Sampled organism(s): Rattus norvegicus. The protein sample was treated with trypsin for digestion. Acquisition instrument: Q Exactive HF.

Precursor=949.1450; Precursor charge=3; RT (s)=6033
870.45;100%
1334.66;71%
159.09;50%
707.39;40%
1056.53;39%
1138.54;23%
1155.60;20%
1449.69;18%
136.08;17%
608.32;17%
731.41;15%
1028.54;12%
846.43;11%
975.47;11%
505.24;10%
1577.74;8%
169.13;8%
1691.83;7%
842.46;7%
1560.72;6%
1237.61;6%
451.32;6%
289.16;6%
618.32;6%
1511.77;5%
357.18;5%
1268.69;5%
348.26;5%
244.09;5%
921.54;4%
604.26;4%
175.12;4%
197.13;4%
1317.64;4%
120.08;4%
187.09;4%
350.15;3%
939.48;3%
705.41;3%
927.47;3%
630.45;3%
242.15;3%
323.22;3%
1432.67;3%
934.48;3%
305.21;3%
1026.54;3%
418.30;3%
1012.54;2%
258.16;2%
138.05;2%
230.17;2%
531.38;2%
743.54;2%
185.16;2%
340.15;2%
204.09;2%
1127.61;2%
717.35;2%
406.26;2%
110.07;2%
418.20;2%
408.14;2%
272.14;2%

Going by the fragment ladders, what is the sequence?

The precursor ion at m/z 949.1450 carries charge 3+, so its neutral mass is 2844.413 Da.

Stepping through the y ions from the C-terminus, beginning from water plus a proton (19.018):
y1 175.12: +156.10 = R
y2 289.16: +114.04 = N
y3 418.20: +129.04 = E
y4 505.24: +87.04 = S
y5 618.32: +113.08 = L/I
y6 731.41: +113.09 = L/I
y7 846.43: +115.02 = D
y8 975.47: +129.04 = E
y9 1138.54: +163.07 = Y
y10 1237.61: +99.07 = V
y11 1334.66: +97.05 = P
y12 1449.69: +115.03 = D
y13 1577.74: +128.05 = Q
What remains between the final y ion and the whole peptide (MH+)? 1267.68 = unidentified residues

In the b series, reading runs from the N-terminus and begins at a proton (1.007):
b1 406.26: +405.25 = T with the terminal +304.21
b3 608.32: +202.06 = a mass that would fit A + M, or D + S
b4 707.39: +99.07 = V
b5 870.45: +163.06 = Y
b6 1056.53: +186.08 = W
b7 1155.60: +99.07 = V
b8 1268.69: +113.09 = L/I
b10 1511.77: +243.08 = a mass that would fit D + Q, or E + N

Sequence with mass gaps: [TMTpro]-T[202.06]VYWVLQDPVYEDLLSENR. L stands for leucine or isoleucine, which have the same mass.

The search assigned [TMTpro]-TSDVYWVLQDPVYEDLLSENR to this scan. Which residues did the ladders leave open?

SD weighs 202.059, for the gap of 202.06.
Calculated mass 2844.414 Da; observed 2844.413 Da.

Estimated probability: 99%
Assignments: 136.08 is immonium Y; 159.09 is immonium W; 169.13 is int. PV-CO; 175.12 is y1; 197.13 is int. PV; 242.15 is int. LQ; 244.09 is int. QD; 272.14 is y2-NH3; 289.16 is y2; 305.21 is intact tag; 350.15 is int. YW; 357.18 is int. LQD; 406.26 is b1; 408.14 is int. YED; 418.20 is y3; 505.24 is y4; 604.26 is int. PVYED; 608.32 is b3; 618.32 is y5; 707.39 is b4; 717.35 is int. PVYEDL; 731.41 is y6; 842.46 is a5; 846.43 is y7; 870.45 is b5; 975.47 is y8; 1028.54 is a6; 1056.53 is b6; 1127.61 is a7; 1138.54 is y9; 1155.60 is b7; 1237.61 is y10; 1268.69 is b8; 1317.64 is y11-NH3; 1334.66 is y11; 1432.67 is y12-NH3; 1449.69 is y12; 1511.77 is b10; 1560.72 is y13-NH3; 1577.74 is y13